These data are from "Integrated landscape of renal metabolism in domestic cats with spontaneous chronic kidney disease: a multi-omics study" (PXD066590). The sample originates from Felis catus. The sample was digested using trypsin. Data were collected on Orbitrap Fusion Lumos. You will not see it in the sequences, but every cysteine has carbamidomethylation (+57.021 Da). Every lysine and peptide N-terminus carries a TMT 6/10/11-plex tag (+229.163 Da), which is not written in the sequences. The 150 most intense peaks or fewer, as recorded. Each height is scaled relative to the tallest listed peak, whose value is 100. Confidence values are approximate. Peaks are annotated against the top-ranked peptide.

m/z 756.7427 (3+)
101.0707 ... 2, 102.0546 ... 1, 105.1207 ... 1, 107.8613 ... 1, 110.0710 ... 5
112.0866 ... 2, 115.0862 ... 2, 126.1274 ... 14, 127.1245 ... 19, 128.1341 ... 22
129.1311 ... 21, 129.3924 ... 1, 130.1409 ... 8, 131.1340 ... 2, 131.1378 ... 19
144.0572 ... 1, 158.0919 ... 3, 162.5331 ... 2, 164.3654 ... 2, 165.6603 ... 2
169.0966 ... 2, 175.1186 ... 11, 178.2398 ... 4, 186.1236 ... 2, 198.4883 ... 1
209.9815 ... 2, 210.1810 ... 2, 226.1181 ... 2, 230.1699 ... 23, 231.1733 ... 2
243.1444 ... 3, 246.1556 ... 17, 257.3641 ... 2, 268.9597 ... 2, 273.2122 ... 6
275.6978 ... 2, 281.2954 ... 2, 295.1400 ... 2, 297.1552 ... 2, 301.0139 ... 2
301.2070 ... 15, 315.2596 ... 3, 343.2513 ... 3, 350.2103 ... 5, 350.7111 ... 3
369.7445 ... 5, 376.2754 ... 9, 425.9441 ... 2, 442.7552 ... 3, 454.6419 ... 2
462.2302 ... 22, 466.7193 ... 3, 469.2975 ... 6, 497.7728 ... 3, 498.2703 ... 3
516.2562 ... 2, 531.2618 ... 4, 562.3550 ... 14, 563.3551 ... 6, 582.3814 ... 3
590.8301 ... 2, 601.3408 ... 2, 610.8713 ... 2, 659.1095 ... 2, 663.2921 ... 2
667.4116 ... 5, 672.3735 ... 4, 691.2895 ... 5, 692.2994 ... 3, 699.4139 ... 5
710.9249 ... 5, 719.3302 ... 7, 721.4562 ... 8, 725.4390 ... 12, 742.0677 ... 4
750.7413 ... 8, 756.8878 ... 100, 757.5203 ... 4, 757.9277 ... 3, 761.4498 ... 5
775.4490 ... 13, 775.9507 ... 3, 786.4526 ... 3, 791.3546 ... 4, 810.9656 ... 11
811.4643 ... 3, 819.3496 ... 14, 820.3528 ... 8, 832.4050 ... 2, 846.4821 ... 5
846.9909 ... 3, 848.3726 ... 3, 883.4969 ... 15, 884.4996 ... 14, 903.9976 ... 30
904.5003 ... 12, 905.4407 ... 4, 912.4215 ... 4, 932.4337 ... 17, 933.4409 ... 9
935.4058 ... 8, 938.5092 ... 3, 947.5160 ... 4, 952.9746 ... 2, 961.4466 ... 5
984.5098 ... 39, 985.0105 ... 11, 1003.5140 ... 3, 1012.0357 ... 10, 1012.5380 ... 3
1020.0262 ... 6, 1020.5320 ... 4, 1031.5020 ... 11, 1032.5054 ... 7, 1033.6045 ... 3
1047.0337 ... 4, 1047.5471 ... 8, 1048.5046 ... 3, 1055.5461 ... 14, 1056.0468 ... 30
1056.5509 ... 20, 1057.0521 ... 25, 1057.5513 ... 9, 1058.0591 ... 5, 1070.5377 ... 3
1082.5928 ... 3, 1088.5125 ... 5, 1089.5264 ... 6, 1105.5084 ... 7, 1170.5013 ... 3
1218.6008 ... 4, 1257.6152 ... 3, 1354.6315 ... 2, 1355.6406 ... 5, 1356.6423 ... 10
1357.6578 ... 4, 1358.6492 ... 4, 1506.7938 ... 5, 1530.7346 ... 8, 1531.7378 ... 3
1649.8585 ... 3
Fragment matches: y1 +R at 175.1186 | y2 +A at 246.1556 | y4 +SE at 462.2302 | y7 +AAD at 719.3302 | y8 +E at 848.3726 | y9 +S at 935.4058 | y11 +GL at 1105.5084 | y12 +L at 1218.6008 | y16 at 1530.7346 | y20^2 at 984.5098 | b1 +A at 301.2070 | b3 +PA at 469.2975 | b4 +I at 582.3814 | b5^2 +R at 369.7445 | b11^2 at 610.8713 | b12^2 +L at 667.4116 | b13^2 +S at 710.9249 | b14^2 +E at 775.4490 | b15^2 +A at 810.9656 | b16^2 +A at 846.4821 | b17^2 +D at 903.9976 | b18^2 +S at 947.5160 | b19^2 +E at 1012.0357 | b20^2 +A at 1047.5471 | y1-NH3 at 158.0919 | y14-H2O at 1358.6492 | b5-NH3 at 721.4562 | b9-NH3 at 1033.6045 | b18-H2O^2 at 938.5092 | b19-NH3^2 at 1003.5140 | a1 at 273.2122 | precursor-H2O^3 at 750.7413 | PA internal at 169.0966 | Imm-E at 102.0546 | Imm-R-NH3 at 112.0866 | tag ion at 230.1699 | tag reporter at 126.1274 | tag reporter at 127.1245 | tag reporter at 128.1341 | tag reporter at 129.1311 | tag reporter at 130.1409 | tag reporter at 131.1340 | tag reporter at 131.1378 | tag ion+i at 231.1733 | b14^2+i at 775.9507 | b15^2+i at 811.4643 | b16^2+i at 846.9909 | b17^2+i at 904.5003 | y20^2+i at 985.0105 | b19^2+i at 1012.5380 | y16+i at 1531.7378
Sequence: APAIRPGGTLGLSEAADSEAR
Match probability: 0.99
Molecular formula: C93[13C]4H163N28[15N]O33 | Precursor error: -0.4 ppm | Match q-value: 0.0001 | Protein's organism: Felis catus | Residues the ladder does not order: P2-A3, P6-T9
Further peaks fit a co-eluting peptide: GDECQLVGPAQPSHWK, charge 3, m/z 756.39; its peaks: y1 at 376.2754 | b3 at 531.2618 | y2 at 562.3550 | b4 at 691.2895 | y3 at 699.4139 | b5 at 819.3496 | y5 at 883.4969 | b6 at 932.4337 | b7 at 1031.5020 | y7 at 1082.5928